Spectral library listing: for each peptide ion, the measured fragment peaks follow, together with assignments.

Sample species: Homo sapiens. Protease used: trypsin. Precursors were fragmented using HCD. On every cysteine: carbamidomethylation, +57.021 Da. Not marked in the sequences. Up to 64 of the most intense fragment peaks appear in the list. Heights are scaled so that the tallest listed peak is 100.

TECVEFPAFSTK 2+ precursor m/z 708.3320
101.071	13
102.055	8 [immonium E]
110.071	13
111.044	9
115.087	8
120.081	31 [immonium F]
129.102	28 [y1-H2O+]
130.086	14 [y1-NH3+]
133.043	61 [immonium C(cam)]
136.075	25
140.070	10
141.055	15
143.070	11
147.113	23 [y1+]
155.070	27
159.091	8
169.097	14
175.119	14
185.092	8
199.180	8
201.123	12
203.103	50 [a2+]
212.066	10
213.160	8
215.139	16
226.118	29
229.093	28
229.118	19
231.097	42 [b2+]
232.112	42
243.132	8
244.093	17
248.160	9 [y2+]
260.107	19
274.102	11
300.119	32
316.164	10 [internal-FPA]
335.193	20 [y3+]
341.181	11
357.177	14
369.176	19
387.187	9
389.149	11 [internal-ECV]
391.127	32 [b3+]
399.187	10
482.263	18 [y4+]
505.272	10
542.326	11
650.349	100 [y6+]
731.372	57
797.419	52 [y7+]
830.437	10
834.429	10
908.446	15 [y8-H2O+]
917.472	34
926.461	61 [y8+]
947.510	9
1002.509	11
1007.531	9
1025.527	27 [y9+]
1026.543	15
1030.546	14
1072.523	8
1185.562	20 [y10+]
Confidence: high, 99%